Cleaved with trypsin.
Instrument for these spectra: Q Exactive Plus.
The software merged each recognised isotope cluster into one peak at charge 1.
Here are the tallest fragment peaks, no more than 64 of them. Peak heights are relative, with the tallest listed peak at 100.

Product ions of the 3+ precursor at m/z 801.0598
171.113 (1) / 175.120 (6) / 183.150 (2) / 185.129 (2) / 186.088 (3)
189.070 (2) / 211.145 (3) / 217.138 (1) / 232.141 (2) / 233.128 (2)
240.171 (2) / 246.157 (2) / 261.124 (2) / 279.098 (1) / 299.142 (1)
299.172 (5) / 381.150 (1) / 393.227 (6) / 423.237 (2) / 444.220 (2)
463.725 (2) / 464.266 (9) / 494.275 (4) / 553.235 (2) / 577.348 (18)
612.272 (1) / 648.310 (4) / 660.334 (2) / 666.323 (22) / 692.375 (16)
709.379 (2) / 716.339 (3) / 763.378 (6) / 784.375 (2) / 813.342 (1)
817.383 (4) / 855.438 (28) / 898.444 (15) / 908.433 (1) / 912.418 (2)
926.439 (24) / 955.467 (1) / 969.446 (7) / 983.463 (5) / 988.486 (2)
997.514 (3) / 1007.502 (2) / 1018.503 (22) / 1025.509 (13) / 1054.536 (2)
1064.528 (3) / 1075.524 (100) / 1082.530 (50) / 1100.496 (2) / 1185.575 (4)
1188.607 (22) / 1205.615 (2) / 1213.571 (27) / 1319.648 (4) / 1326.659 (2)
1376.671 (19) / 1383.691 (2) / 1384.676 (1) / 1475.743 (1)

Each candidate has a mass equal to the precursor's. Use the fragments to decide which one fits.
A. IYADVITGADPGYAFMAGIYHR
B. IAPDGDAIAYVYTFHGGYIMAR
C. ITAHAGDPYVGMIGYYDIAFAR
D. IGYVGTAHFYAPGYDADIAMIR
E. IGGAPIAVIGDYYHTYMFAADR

The answer is C. b and y ion matches: 1 for A, 3 for B, 24 for C, 2 for D and 3 for E.

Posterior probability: 0.99
Ions assigned: int. IG (171.113), y1 (175.120), int. IA (185.129), int. GM (189.070), int. PY-CO (233.128), y2 (246.157), int. PY (261.124), int. YD (279.098), int. HAGD (381.150), y3 (393.227), b4 (423.237), b9^2+ (463.725), y4 (464.266), b5 (494.275), y5 (577.348), b7-H2O (648.310), y11^2+ (660.334), b7 (666.323), y6 (692.375), b8 (763.378), y7 (855.438), a9 (898.444), b9-H2O (908.433), b9 (926.439), a10 (997.514), b10-H2O (1007.502), y8 (1018.503), b10 (1025.509), a11 (1054.536), b11-H2O (1064.528), y9 (1075.524), b11 (1082.530), a12 (1185.575), y10 (1188.607), b12 (1213.571), y11 (1319.648), b13 (1326.659), y12 (1376.671), y13 (1475.743)